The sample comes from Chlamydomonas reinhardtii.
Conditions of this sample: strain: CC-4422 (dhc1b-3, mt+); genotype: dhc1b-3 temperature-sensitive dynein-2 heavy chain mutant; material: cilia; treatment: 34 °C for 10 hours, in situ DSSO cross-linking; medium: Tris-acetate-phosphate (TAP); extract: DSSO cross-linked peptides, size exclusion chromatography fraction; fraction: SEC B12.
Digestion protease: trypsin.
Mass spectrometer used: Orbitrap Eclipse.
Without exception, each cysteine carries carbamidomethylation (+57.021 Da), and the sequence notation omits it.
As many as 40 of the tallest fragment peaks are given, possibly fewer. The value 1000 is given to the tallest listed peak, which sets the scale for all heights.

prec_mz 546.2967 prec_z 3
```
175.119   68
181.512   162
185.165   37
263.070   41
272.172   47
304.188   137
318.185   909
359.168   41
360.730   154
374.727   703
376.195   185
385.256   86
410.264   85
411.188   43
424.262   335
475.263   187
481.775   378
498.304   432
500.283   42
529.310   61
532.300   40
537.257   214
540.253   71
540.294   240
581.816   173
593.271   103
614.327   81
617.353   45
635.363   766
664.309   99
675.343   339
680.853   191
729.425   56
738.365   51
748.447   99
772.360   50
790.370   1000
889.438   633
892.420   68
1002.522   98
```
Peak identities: 175.119 y1, 376.195 y3, 475.263 y4, 675.343 y6, 790.370 y7, 889.438 y8, 1002.522 y9, 498.304 b4, 635.363 b5, 318.185 b5++, 748.447 b6, 374.727 b6++, 424.262 b7++, 481.775 b8++, 581.816 b10++, 359.168 y3-NH3, 772.360 y7-H2O, 617.353 b5-H2O, 540.294 precursor-H2O+++
Shortlist: {"RILDHLVDEAVSNR": "99%"}
Modifications: none
Formula: C69H117N23O23
Precursor error: -0.6 ppm
Share of listed intensity explained: 78%
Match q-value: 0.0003
Protein match: UspA domain-containing protein (CHLRE_10g449700v5, A0A2K3DB40)
Protein positions: 1617-1630
Neutral mass: 1635.868 Da